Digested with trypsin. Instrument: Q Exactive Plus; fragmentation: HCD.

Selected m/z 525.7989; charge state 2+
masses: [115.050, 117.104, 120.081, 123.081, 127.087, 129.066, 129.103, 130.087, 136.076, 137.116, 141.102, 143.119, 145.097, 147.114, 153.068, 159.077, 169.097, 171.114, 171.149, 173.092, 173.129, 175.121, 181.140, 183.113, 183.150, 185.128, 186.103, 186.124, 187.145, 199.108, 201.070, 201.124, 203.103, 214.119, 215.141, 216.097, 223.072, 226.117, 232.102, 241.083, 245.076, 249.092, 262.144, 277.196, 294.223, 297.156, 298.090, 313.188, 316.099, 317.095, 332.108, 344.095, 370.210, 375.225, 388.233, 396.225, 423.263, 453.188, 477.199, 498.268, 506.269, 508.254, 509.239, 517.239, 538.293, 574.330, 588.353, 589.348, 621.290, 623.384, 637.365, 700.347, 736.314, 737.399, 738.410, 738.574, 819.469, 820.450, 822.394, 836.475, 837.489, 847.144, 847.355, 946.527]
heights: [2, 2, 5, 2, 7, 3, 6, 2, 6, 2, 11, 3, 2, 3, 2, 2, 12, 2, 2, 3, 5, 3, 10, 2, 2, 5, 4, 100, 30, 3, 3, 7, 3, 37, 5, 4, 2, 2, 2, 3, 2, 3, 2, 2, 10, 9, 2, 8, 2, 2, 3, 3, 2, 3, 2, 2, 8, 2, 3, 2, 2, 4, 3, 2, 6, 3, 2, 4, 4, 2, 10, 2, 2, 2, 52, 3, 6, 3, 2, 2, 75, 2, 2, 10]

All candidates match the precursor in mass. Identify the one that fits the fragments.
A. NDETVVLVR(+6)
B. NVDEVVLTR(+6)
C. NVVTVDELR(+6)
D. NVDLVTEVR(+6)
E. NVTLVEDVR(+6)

Answer: C
b and y ions with a match: 1 for A, 3 for B, 8 for C, 3 for D and 3 for E.

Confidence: 99%
Ion assignments:
181.140 y(1)
294.223 y(2)
423.263 y(3)
538.293 y(4)
637.365 y(5)
738.410 y(6)
214.119 b(2)
313.188 b(3)
277.196 y(2)-17
819.469 y(7)-18
820.450 y(7)-17
396.225 b(4)-18
186.124 a(2)
173.129 VT-28 internal
183.113 VT-18 internal
201.124 VT internal
245.076 DE internal